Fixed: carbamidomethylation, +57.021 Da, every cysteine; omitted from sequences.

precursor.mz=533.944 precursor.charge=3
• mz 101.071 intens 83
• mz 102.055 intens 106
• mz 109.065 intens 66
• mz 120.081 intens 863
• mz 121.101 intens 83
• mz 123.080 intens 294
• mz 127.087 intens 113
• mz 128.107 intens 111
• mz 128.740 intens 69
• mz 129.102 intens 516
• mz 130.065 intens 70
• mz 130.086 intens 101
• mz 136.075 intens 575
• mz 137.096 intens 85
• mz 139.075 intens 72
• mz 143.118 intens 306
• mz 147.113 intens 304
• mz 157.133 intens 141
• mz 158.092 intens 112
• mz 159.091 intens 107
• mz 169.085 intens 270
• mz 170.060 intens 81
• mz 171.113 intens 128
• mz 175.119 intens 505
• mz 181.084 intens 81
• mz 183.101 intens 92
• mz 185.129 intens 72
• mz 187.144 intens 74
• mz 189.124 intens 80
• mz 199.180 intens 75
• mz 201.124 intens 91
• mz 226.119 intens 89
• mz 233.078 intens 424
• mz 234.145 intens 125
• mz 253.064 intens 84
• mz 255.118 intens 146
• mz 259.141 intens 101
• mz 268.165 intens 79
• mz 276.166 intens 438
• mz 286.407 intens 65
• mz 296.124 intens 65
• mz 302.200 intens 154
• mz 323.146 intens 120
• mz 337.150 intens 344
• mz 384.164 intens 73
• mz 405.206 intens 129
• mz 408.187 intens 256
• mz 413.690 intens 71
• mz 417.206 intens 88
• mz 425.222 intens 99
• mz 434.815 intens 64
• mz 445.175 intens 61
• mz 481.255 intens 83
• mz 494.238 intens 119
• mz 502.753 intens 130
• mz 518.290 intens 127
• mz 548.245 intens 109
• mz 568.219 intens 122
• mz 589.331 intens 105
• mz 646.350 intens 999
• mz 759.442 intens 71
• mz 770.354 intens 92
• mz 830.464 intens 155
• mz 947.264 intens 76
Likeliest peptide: EPQACALAIGALETR (0.99)
Chemical formula: C67H114N20O23S; Calculated mass: 1598.8086 Da; Explained intensity: 34%; Bonds covered: 8 of 14; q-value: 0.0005; Measured neutral mass: 1598.810 Da; Order not shown by the fragments: E1-L7
Peak identities:
175.119  y1+
276.166  y2+
405.206  y3+
518.290  y4+
589.331  y5+
646.350  y6+
759.442  y7+
830.464  y8+
770.354  b7+
158.092  y1-NH3+
259.141  y2-NH3+
337.150  b3-H2O+
408.187  b4-H2O+
568.219  b5-H2O+
102.055  a1+
101.071  imm Q

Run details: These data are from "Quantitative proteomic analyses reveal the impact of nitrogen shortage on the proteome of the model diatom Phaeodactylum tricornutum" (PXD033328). Species of origin: Phaeodactylum tricornutum. Digested with trypsin. Run on Q Exactive HF, fragmented with HCD.